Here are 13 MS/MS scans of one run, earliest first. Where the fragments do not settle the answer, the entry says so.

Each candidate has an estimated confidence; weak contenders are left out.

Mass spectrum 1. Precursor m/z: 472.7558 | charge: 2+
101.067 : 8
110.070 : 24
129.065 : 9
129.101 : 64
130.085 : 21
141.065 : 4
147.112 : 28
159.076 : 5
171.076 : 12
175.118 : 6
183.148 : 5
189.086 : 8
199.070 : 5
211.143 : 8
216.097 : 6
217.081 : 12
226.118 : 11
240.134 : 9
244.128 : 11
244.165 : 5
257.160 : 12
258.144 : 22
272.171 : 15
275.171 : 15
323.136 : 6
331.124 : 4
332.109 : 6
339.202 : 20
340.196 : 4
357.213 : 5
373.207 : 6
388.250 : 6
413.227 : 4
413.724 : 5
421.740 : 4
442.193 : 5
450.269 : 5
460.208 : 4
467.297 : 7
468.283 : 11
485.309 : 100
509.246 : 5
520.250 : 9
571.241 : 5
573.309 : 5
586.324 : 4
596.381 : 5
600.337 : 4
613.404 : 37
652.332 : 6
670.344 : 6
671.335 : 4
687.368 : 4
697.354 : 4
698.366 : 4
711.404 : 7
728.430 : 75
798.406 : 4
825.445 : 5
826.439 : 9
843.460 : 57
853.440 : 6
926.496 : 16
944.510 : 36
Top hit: TDDKPIQK
Match probability: 0.99
Not ruled out: nothing close
Assignments: 147.112 is y(1) +K, 275.171 is y(2) +Q, 388.250 is y(3) +I, 485.309 is y(4) +P, 613.404 is y(5) +K, 728.430 is y(6) +D, 843.460 is y(7) +D, 217.081 is b(2) +TD, 332.109 is b(3) +D, 460.208 is b(4) +K, 670.344 is b(6) +PI, 798.406 is b(7) +Q, 129.101 is y(1)-18, 130.085 is y(1)-17, 257.160 is y(2)-18, 258.144 is y(2)-17, 467.297 is y(4)-18, 468.283 is y(4)-17, 596.381 is y(5)-17, 711.404 is y(6)-17, 825.445 is y(7)-18, 826.439 is y(7)-17, 413.227 is y(7)-18^2, 413.724 is y(7)-17^2, 199.070 is b(2)-18, 442.193 is b(4)-18, 652.332 is b(6)-18, 189.086 is a(2), 944.510 is prec, 183.148 is internal PI-28, 211.143 is internal PI, 244.128 is internal DK, 339.202 is internal PIQ

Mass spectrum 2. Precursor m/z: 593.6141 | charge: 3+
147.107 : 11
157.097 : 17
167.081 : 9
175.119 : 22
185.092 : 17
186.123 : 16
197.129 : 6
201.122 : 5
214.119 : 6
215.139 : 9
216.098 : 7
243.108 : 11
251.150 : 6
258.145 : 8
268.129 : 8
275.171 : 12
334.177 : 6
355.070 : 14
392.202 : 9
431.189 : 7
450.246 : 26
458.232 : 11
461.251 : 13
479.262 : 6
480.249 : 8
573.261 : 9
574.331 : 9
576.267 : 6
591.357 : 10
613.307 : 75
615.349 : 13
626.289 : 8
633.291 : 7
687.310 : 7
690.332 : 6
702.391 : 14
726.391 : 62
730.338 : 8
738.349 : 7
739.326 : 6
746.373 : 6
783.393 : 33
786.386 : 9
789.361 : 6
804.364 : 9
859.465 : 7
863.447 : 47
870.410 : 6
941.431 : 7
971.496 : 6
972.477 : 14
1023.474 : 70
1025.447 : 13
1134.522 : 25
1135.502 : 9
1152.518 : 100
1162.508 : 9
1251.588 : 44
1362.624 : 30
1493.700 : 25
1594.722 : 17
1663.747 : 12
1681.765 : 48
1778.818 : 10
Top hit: PSTNQVEC(cam)HLYFQR
Match probability: 0.99
Not ruled out: nothing close
Assignments: 175.119 is y(1) +R, 450.246 is y(3) +FQ, 613.307 is y(4) +Y, 726.391 is y(5) +L, 863.447 is y(6) +H, 1023.474 is y(7) +C(cam), 1152.518 is y(8) +E, 1251.588 is y(9) +V, 626.289 is y(9)^2, 690.332 is y(10)^2 +Q, 1493.700 is y(11) +N, 1594.722 is y(12) +T, 1681.765 is y(13) +S, 185.092 is b(2) +PS, 1134.522 is y(8)-18, 1135.502 is y(8)-17, 1362.624 is y(10)-17, 789.361 is y(12)-17^2, 1663.747 is y(13)-18, 167.081 is b(2)-18, 268.129 is b(3)-18, 738.349 is b(7)-18, 739.326 is b(7)-17, 157.097 is a(2), 258.145 is a(3), 1778.818 is prec, 216.098 is internal TN, 243.108 is internal NQ, 251.150 is internal HL, 431.189 is internal STNQ

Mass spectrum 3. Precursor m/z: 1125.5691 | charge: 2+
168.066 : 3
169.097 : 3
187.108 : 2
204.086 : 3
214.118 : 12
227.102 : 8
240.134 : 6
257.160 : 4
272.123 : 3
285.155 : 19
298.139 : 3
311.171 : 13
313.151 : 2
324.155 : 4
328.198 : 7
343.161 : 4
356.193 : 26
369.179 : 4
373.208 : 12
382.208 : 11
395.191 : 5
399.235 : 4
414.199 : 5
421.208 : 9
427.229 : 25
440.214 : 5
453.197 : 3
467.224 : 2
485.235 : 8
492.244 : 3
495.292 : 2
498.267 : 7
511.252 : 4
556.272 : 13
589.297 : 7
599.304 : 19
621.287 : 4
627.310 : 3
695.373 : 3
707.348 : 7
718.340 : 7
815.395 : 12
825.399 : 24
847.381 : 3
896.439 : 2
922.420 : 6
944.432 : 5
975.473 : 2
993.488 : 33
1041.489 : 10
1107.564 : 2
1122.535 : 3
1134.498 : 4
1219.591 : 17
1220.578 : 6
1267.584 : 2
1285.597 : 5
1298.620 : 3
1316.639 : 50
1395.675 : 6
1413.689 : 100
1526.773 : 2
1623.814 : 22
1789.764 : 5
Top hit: AAAAAAAEPLPPPEPAPEPEPEK
Match probability: 0.75
Not ruled out: nothing close
Assignments: 373.208 is y(3) +PEK, 599.304 is y(5) +PE, 825.399 is y(7) +PE, 896.439 is y(8) +A, 993.488 is y(9) +P, 1122.535 is y(10) +E, 1219.591 is y(11) +P, 1316.639 is y(12) +P, 1413.689 is y(13) +P, 707.348 is y(13)^2, 1526.773 is y(14) +L, 1623.814 is y(15) +P, 214.118 is b(3) +AAA, 285.155 is b(4) +A, 356.193 is b(5) +A, 427.229 is b(6) +A, 498.267 is b(7) +A, 627.310 is b(8) +E, 975.473 is y(9)-18, 1298.620 is y(12)-18, 1395.675 is y(13)-18, 257.160 is a(4), 328.198 is a(5), 399.235 is a(6), 169.097 is internal PA, 227.102 is internal EP, 272.123 is internal AAE, 298.139 is internal AEP, 324.155 is internal PPE, 343.161 is internal AAAE, 369.179 is internal AAEP, 395.191 is internal PEPA, 421.208 is internal PPPE, 453.197 is internal PEPE, 492.244 is internal PPEPA, 589.297 is internal PPPEPA, 621.287 is internal PEPAPE

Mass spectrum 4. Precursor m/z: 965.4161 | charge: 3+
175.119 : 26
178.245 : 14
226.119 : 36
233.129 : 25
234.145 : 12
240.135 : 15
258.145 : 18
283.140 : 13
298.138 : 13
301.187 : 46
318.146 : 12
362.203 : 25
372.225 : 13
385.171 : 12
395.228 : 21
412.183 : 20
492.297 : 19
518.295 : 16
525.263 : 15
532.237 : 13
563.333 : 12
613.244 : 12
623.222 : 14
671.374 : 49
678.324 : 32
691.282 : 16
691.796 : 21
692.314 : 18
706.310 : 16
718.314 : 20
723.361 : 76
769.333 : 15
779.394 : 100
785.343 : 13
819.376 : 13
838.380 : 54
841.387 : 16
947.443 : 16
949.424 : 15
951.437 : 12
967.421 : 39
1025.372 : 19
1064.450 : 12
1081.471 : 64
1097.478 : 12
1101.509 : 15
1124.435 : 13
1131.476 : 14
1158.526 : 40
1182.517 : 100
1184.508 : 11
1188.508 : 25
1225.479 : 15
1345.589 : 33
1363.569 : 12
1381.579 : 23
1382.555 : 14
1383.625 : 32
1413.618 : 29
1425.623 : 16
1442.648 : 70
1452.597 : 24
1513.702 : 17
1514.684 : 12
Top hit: GVTVC(cam)HMH(cam)TEGDAPYTNEDC(cam)AGIFR
Match probability: 0.55
Not ruled out: GVTVC(cam)HMHTE(cam)GDAPYTNEDC(cam)AGIFR [0.05]; GVTVC(cam)H(cam)MHTEGDAPYTNEDC(cam)AGIFR [0.05]
Positional isomers that this scan does not fully resolve.
Assignments (first sequence): 175.119 is y(1) +R, 492.297 is y(4) +GIF, 563.333 is y(5) +A, 723.361 is y(6) +C(cam), 838.380 is y(7) +D, 967.421 is y(8) +E, 1081.471 is y(9) +N, 1182.517 is y(10) +T, 1345.589 is y(11) +Y, 1442.648 is y(12) +P, 1513.702 is y(13) +A, 258.145 is b(3) +GVT, 785.343 is b(7), 1381.579 is b(12), 691.282 is b(12)^2, 1452.597 is b(13) +A, 949.424 is y(8)-18, 1064.450 is y(9)-17, 532.237 is y(9)-18^2, 1425.623 is y(12)-17, 240.135 is b(3)-18, 1363.569 is b(12)-18, 623.222 is internal C(cam)HMH(cam)

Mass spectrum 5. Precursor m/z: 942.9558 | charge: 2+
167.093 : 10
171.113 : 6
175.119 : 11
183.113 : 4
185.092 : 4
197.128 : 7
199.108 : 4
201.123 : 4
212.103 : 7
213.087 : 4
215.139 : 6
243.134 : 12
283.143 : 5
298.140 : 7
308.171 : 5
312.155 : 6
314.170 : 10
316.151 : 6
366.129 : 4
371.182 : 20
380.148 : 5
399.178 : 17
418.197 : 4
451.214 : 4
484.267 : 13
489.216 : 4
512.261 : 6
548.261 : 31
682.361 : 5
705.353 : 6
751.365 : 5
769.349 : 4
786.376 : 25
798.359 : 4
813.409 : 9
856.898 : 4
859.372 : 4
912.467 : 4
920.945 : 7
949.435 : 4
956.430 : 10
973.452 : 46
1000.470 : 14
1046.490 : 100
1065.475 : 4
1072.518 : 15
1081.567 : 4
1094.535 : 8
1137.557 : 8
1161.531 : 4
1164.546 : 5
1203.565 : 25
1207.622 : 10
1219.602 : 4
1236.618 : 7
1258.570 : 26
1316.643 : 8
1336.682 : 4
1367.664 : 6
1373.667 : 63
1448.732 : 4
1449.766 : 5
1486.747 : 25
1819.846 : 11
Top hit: GFGHIGLMVPNVDAAC(cam)AR
Match probability: 0.90
Not ruled out: nothing close
From protein: lactoylglutathione lyase (g.30425, A0A1B6FGH2)
Assignments: 175.119 is y(1) +R, 548.261 is y(5), 973.452 is y(9), 1072.518 is y(10) +V, 1203.565 is y(11) +M, 1316.643 is y(12) +L, 1373.667 is y(13) +G, 1486.747 is y(14) +I, 399.178 is b(4), 512.261 is b(5) +I, 682.361 is b(7) +GL, 813.409 is b(8) +M, 912.467 is b(9) +V, 859.372 is y(8)-17, 956.430 is y(9)-17, 371.182 is a(4), 484.267 is a(5), 308.171 is internal GHI

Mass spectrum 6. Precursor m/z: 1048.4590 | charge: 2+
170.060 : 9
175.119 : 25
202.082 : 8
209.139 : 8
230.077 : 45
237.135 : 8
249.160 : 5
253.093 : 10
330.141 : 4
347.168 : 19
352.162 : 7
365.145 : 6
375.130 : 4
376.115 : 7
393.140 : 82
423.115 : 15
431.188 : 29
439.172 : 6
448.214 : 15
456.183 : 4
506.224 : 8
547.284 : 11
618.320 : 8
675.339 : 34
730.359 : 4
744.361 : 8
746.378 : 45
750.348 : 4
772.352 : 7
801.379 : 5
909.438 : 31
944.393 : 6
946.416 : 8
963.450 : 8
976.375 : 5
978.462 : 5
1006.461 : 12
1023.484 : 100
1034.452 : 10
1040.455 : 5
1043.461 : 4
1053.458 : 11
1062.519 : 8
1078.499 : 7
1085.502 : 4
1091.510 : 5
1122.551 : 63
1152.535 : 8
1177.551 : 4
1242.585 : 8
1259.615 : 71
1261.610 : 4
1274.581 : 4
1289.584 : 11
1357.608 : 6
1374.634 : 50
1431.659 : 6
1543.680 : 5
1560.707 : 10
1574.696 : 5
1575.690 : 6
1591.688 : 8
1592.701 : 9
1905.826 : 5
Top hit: NDYIWDHENYAGAVTGDR
Match probability: 0.75
Not ruled out: nothing close
Assignments: 175.119 is y(1) +R, 347.168 is y(3) +GD, 448.214 is y(4) +T, 547.284 is y(5) +V, 618.320 is y(6) +A, 675.339 is y(7) +G, 746.378 is y(8) +A, 909.438 is y(9) +Y, 1023.484 is y(10) +N, 1152.535 is y(11) +E, 1289.584 is y(12) +H, 230.077 is b(2) +ND, 393.140 is b(3) +Y, 506.224 is b(4) +I, 944.393 is b(7) +WDH, 330.141 is y(3)-17, 431.188 is y(4)-17, 1006.461 is y(10)-17, 375.130 is b(3)-18, 376.115 is b(3)-17, 202.082 is a(2), 365.145 is a(3), 253.093 is internal DH, 439.172 is internal WDH

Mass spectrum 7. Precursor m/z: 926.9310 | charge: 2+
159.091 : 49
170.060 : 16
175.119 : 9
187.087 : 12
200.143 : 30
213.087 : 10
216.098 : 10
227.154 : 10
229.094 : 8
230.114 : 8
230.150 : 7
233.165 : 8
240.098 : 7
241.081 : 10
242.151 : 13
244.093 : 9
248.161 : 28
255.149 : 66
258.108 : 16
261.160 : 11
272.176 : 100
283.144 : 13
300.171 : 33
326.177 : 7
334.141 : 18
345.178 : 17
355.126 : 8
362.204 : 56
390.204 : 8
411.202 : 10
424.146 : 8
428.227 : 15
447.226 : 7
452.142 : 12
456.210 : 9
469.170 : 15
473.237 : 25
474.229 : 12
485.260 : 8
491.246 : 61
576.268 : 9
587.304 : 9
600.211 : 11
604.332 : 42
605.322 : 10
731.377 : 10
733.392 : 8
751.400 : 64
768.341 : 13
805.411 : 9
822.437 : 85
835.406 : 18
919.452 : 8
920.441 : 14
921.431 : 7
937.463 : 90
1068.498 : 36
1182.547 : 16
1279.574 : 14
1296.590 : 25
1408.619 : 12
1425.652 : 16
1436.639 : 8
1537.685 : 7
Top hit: WLQENNMN(deam)AFLENTK
Match probability: 0.99
Not ruled out: nothing close
From protein: Cytosol aminopeptidase (g.23115, A0A1B6EK62)
Assignments: 248.161 is y(2) +TK, 362.204 is y(3) +N, 491.246 is y(4) +E, 604.332 is y(5) +L, 751.400 is y(6) +F, 822.437 is y(7) +A, 937.463 is y(8) +N(deam), 1068.498 is y(9) +M, 1182.547 is y(10) +N, 1296.590 is y(11) +N, 300.171 is b(2) +WL, 428.227 is b(3) +Q, 230.150 is y(2)-18, 345.178 is y(3)-17, 473.237 is y(4)-18, 587.304 is y(5)-17, 733.392 is y(6)-18, 805.411 is y(7)-17, 919.452 is y(8)-18, 920.441 is y(8)-17, 1279.574 is y(11)-17, 1408.619 is y(12)-17, 411.202 is b(3)-17, 272.176 is a(2), 216.098 is internal NT, 229.094 is internal NN, 230.114 is internal QE-28, 233.165 is internal FL-28, 240.098 is internal QE-18, 242.151 is internal LQ, 244.093 is internal EN, 258.108 is internal QE, 261.160 is internal FL, 334.141 is internal N(deam)AF, 390.204 is internal FLE, 447.226 is internal N(deam)AFL, 159.091 is imm. W

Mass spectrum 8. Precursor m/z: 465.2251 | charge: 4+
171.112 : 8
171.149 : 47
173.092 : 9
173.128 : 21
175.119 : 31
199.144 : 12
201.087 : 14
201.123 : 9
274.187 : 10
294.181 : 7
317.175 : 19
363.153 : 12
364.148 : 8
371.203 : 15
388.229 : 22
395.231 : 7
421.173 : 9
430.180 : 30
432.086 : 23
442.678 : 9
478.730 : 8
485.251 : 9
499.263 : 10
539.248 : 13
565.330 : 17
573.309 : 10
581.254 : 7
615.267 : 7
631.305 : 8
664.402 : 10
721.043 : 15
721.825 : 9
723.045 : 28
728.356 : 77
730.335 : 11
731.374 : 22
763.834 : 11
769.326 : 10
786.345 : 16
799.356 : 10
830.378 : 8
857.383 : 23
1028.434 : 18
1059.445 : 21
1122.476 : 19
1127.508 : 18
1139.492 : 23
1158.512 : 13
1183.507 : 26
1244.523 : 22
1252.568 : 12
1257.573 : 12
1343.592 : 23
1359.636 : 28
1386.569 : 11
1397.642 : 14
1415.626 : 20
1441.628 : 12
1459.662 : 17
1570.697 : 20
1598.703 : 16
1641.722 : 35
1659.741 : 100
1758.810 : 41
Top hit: VVAEYIWIDGTGQNVR and a calcium ion in place of two protons (+37.947 Da), position not fixed by the fragments
Match probability: 0.90
Not ruled out: nothing close
From protein: Glutamine synthetase (g.12758, A0A1B6FKB6)
Assignments: 175.119 is y(1) +R, 274.187 is y(2) +V, 388.229 is y(3) +N, 573.309 is y(5) +GQ, 731.374 is y(7) +GT, 442.678 is y(8)^2 +D(ca), 1183.507 is y(10) +WI, 1459.662 is y(12) +YI, 730.335 is y(12)^2, 1659.741 is y(14) +AE, 830.378 is y(14)^2, 1758.810 is y(15) +V, 199.144 is b(2) +VV, 1127.508 is b(9), 371.203 is y(3)-17, 499.263 is y(4)-17, 721.825 is y(12)-17^2, 1570.697 is y(13)-18, 786.345 is y(13)-17^2, 1641.722 is y(14)-18, 171.149 is a(2), 171.112 is internal VA, 173.092 is internal AE-28, 201.087 is internal AE, 364.148 is internal AEY

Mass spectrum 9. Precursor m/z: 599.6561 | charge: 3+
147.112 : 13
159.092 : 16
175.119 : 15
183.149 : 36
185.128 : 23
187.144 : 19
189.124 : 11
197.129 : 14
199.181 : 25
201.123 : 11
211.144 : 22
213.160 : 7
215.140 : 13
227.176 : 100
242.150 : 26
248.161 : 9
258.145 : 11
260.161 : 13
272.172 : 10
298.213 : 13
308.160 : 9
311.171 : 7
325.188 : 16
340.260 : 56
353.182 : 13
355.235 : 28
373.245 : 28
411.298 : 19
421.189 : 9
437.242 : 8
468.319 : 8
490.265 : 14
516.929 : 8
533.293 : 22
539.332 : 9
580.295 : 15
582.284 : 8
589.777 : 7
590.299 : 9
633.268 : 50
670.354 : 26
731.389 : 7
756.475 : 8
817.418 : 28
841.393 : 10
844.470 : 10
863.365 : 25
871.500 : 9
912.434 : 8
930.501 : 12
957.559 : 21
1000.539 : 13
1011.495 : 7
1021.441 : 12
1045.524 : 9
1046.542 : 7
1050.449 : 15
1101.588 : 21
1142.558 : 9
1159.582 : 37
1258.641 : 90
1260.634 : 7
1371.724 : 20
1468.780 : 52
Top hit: ITNPIVNDLFHDGLTK
Match probability: 0.99
Not ruled out: nothing close
From protein: Amine oxidase domain-containing protein (g.27989, A0A1B6H337)
Assignments: 147.112 is y(1) +K, 248.161 is y(2) +T, 533.293 is y(5) +DGL, 670.354 is y(6) +H, 817.418 is y(7) +F, 930.501 is y(8) +L, 1045.524 is y(9) +D, 1159.582 is y(10) +N, 580.295 is y(10)^2, 1258.641 is y(11) +V, 1371.724 is y(12) +I, 1468.780 is y(13) +P, 490.265 is y(13)^3, 215.140 is b(2) +IT, 201.123 is y(4)-17^2, 258.145 is y(5)-18^2, 1142.558 is y(10)-17, 197.129 is b(2)-18, 311.171 is b(3)-18, 187.144 is a(2), 325.188 is internal NPI

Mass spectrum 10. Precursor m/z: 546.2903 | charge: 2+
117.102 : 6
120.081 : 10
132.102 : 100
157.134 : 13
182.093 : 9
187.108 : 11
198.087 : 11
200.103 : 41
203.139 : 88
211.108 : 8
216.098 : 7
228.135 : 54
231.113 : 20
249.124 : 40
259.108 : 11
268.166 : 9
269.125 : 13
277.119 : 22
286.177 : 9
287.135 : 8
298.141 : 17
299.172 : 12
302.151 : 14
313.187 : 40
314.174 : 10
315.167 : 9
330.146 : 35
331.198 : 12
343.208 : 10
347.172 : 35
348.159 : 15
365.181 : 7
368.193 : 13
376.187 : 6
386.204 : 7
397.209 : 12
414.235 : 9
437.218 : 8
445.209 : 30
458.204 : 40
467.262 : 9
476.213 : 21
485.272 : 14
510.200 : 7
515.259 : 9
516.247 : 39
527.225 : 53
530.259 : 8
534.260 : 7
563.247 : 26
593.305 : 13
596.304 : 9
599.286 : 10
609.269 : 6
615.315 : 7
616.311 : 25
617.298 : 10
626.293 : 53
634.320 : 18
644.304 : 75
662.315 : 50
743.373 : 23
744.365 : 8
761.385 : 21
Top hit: EFAQSVVQAL
Match probability: 0.99
Not ruled out: nothing close
Assignments: 132.102 is y(1) +L, 203.139 is y(2) +A, 331.198 is y(3) +Q, 277.119 is b(2) +EF, 348.159 is b(3) +A, 476.213 is b(4) +Q, 563.247 is b(5) +S, 662.315 is b(6) +V, 761.385 is b(7) +V, 313.187 is y(3)-18, 314.174 is y(3)-17, 259.108 is b(2)-18, 330.146 is b(3)-18, 458.204 is b(4)-18, 644.304 is b(6)-18, 743.373 is b(7)-18, 249.124 is a(2), 634.320 is a(6), 187.108 is internal SV, 198.087 is internal QS-18, 200.103 is internal AQ, 216.098 is internal QS, 228.135 is internal VQ, 268.166 is internal SVV-18, 269.125 is internal AQS-18, 286.177 is internal SVV, 287.135 is internal AQS, 299.172 is internal VQA, 315.167 is internal QSV, 347.172 is internal FAQ, 386.204 is internal AQSV, 414.235 is internal QSVV, 120.081 is imm. F

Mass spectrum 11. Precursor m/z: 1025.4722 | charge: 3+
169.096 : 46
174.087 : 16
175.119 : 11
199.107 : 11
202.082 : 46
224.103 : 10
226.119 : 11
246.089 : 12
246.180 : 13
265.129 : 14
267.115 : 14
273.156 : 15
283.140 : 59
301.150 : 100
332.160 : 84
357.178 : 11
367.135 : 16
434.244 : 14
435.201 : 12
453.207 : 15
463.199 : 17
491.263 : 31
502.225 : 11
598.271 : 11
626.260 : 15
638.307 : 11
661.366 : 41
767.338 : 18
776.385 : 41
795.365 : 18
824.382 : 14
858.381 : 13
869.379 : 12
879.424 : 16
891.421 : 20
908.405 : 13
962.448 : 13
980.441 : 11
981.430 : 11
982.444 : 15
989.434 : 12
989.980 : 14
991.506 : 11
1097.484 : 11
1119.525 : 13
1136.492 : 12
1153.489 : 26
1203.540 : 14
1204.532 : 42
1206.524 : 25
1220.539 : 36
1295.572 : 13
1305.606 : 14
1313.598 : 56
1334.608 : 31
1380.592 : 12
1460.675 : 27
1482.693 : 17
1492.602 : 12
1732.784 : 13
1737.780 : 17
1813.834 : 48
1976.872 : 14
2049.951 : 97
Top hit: NSVFSTPAYMYGPAQFH(cam)EVDDGIGGMVK
Match probability: 0.40
Not ruled out: nothing close
Assignments: 246.180 is y(2) +VK, 434.244 is y(4) +GM, 491.263 is y(5) +G, 661.366 is y(7) +GI, 776.385 is y(8) +D, 891.421 is y(9) +D, 1119.525 is y(11) +EV, 1313.598 is y(12) +H(cam), 1460.675 is y(13) +F, 1813.834 is y(17), 1976.872 is y(18) +Y, 202.082 is b(2) +NS, 301.150 is b(3) +V, 980.441 is y(18)-17^2, 283.140 is b(3)-18, 174.087 is a(2), 273.156 is a(3), 226.119 is internal GPA, 246.089 is internal GGM, 332.160 is internal PAY, 357.178 is internal STPA, 463.199 is internal PAYM, 626.260 is internal PAYMY, 767.338 is internal PAQFH(cam)E

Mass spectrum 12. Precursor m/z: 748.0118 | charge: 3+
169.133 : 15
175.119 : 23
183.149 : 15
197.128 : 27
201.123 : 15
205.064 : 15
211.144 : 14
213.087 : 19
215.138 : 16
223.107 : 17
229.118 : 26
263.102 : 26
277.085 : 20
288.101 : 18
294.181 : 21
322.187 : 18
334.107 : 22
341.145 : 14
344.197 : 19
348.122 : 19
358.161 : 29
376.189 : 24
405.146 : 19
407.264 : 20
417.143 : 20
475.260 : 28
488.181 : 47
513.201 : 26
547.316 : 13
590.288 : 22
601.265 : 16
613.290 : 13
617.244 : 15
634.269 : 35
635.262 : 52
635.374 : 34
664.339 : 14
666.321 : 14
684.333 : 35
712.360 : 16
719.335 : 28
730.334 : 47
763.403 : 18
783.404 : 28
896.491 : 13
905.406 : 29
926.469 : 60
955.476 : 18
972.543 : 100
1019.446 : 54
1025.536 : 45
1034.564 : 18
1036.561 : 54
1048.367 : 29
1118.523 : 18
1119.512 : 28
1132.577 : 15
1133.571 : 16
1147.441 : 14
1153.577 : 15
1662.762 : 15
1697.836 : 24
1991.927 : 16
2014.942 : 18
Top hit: YSTEVDSDEVQALAALM(ox)SFK + a sodium ion in place of a proton (+21.982 Da) (site open)
Match probability: 0.40
Not ruled out: nothing close
Assignments: 294.181 is y(2) +FK, 712.360 is y(6), 783.404 is y(7) +A, 896.491 is y(8) +L, 1662.762 is y(15), 1991.927 is y(18) +TEV, 1048.367 is b(9), 1147.441 is b(10) +V, 475.260 is y(9)-18^2, 1697.836 is y(16)-64, 223.107 is a(2)

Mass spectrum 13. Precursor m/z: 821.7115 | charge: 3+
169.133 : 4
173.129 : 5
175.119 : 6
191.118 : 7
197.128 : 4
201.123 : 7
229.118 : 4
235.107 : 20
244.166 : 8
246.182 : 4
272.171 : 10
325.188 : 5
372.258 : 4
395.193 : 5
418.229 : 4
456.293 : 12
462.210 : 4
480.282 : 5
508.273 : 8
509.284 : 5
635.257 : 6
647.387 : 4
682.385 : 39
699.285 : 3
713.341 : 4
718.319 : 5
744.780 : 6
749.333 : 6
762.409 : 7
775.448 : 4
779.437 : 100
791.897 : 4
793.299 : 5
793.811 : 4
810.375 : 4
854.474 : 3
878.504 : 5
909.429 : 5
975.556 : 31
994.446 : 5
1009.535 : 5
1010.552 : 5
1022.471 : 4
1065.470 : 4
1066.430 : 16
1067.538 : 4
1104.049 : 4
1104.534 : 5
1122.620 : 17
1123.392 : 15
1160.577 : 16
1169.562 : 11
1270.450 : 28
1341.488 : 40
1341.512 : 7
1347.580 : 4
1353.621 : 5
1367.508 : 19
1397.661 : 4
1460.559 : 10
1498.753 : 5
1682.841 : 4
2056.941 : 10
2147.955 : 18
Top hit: FAPPLNLC(cam)DC(cam)DFPVPPEAIPR with a potassium ion in place of a proton (+37.956 Da); the site is not settled
Match probability: 0.90
Not ruled out: nothing close
Assignments: 175.119 is y(1) +R, 272.171 is y(2) +P, 456.293 is y(4) +AI, 682.385 is y(6) +PE, 779.437 is y(7) +P, 878.504 is y(8) +V, 975.556 is y(9) +P, 1122.620 is y(10) +F, 1397.661 is y(12) +C(cam)D, 2147.955 is y(18), 1066.430 is b(9), 1341.512 is b(11) +C(cam)D, 762.409 is y(7)-17, 1065.470 is y(18)-18^2, 191.118 is a(2), 169.133 is internal PV-28, 197.128 is internal PV, 325.188 is internal PLN, 395.193 is internal PPEA, 508.273 is internal PPEAI

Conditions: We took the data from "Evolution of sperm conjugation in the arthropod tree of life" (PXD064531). The sample: organism: Cuerna striata; material: spermatostyles (pooled from several males); extract: SDS-PAGE gel slice, in-gel tryptic digest; fraction: gel slice 3. Protease: trypsin. The data come from Orbitrap Fusion Lumos.